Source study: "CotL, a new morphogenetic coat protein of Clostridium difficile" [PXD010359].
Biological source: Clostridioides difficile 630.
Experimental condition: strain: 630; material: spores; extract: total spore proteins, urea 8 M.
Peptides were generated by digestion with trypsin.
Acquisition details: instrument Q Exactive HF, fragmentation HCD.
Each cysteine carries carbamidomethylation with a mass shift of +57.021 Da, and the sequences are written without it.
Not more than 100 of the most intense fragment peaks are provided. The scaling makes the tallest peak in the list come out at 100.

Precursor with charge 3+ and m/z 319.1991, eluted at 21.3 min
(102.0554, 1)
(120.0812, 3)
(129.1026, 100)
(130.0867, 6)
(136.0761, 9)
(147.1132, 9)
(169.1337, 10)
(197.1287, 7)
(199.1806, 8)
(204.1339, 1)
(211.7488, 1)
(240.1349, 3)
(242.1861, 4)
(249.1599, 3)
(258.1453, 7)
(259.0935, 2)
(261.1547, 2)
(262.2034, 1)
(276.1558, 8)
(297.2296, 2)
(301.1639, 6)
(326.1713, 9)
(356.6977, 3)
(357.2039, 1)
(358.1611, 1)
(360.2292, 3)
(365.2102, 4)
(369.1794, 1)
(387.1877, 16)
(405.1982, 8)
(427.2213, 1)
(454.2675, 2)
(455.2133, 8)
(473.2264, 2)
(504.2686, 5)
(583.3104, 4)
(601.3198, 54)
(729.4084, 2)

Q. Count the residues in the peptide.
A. 8 residues in total.

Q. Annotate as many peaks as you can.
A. 102.0554 -> imm(E) | 129.1026 -> y1-H2O | 130.0867 -> y1-NH3 | 147.1132 -> y1 | 169.1337 -> b3-H2O²⁺ | 197.1287 -> internal PV | 199.1806 -> a2 | 242.1861 -> internal IK | 258.1453 -> y2-H2O | 259.0935 -> internal EE | 276.1558 -> y2 | 301.1639 -> y5²⁺ | 326.1713 -> internal PVE | 356.6977 -> y6-NH3²⁺ | 358.1611 -> internal VEE | 365.2102 -> y6²⁺ | 387.1877 -> y3-H2O | 405.1982 -> y3 | 454.2675 -> internal KPVE | 455.2133 -> internal PVEE | 504.2686 -> y4 | 583.3104 -> y5-H2O | 601.3198 -> y5 | 729.4084 -> y6

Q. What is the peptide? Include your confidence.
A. LIKPVEEK - very high, 99%

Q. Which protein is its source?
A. Putative competence-damage inducible protein (cinA, Q18BS8), residues 233 to 240.

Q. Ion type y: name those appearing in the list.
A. y1, y2, y3, y4, y5 and y6.

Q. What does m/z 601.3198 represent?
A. The m/z 601.3198 peak is y5, meaning the last 5 residues (PVEEK), charge 1+.